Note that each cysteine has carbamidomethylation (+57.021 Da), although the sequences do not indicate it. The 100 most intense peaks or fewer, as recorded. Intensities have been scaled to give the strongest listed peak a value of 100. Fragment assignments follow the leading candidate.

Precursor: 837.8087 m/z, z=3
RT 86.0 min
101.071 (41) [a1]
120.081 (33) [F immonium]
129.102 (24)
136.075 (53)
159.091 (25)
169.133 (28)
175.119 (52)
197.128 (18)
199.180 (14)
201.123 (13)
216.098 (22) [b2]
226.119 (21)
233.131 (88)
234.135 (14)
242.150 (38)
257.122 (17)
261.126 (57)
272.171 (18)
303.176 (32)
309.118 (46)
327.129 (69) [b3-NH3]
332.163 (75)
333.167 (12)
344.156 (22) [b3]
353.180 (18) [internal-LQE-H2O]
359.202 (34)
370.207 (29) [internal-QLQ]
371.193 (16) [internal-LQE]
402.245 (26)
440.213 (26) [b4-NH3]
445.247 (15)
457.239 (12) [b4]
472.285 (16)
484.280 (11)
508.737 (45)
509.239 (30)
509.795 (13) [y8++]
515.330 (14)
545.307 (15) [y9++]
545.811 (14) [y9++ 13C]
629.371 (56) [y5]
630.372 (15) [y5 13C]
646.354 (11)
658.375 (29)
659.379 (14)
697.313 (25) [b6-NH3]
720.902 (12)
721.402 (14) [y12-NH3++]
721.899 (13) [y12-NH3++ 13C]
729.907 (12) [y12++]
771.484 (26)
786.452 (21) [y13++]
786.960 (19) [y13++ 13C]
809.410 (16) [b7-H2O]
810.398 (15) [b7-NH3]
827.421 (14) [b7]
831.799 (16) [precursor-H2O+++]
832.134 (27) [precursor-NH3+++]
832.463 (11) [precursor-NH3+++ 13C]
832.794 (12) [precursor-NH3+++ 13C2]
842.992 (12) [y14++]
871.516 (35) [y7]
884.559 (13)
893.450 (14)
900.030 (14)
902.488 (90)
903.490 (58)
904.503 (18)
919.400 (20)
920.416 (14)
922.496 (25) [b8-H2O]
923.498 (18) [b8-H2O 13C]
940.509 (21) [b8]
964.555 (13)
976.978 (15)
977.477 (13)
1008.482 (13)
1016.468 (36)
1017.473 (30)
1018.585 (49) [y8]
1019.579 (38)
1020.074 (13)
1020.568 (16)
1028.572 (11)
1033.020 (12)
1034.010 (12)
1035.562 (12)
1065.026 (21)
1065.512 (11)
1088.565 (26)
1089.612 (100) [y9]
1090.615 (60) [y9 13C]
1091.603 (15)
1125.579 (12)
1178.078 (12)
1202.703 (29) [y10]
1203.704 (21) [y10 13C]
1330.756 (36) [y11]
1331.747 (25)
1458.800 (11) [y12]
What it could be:
  QSQLQELILQQIAFKNLVQRN, probability 99%
PTMs: none
Backbone bonds with an ion: 12 of 20
Protein: Transcription factor Dp-1 (TFDP1, Q14186)
Protein's organism: Homo sapiens
Precursor neutral mass: 2510.404 Da

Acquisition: organism=Homo sapiens. Method used for fragmentation: HCD.